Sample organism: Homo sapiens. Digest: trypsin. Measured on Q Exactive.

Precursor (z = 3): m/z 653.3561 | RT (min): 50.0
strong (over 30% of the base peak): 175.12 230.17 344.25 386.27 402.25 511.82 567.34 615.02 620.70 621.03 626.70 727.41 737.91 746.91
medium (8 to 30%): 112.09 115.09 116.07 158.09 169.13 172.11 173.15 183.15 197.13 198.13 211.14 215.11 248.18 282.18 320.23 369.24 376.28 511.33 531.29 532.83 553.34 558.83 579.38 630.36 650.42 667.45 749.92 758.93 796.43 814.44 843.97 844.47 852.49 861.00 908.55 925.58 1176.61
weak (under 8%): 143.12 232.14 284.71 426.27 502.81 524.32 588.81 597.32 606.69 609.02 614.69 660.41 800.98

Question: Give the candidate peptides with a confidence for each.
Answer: [TMT6plex]-RPLAPSGRS[Phospho]PVEGLGR
Match confidence: 0.99

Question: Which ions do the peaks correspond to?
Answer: 112.09 -> immonium R-NH3 | 158.09 -> y1-NH3 | 169.13 -> int PV-CO | 175.12 -> y1 | 183.15 -> int PL-CO | 197.13 -> int PV | 211.14 -> int PL | 215.11 -> y2-NH3 | 230.17 -> tag ion | 232.14 -> y2 | 282.18 -> int PLA | 386.27 -> b1 | 402.25 -> y4 | 426.27 -> b6 2+ | 524.32 -> b8-NH3 2+ | 531.29 -> y5 | 532.83 -> b8 2+ | 567.34 -> b9-H3PO4 2+ | 579.38 -> b3-NH3 | 597.32 -> y12-H3PO4 2+ | 620.70 -> precursor-H3PO4 3+ | 621.03 -> precursor-H3PO4 3+ isotope | 630.36 -> y6 | 650.42 -> b4-NH3 | 667.45 -> b4 | 727.41 -> y7 | 737.91 -> y15-H3PO4 2+ | 796.43 -> y8-H3PO4 | 908.55 -> b7

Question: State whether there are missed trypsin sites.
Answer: Number missed: 1, directly after R8.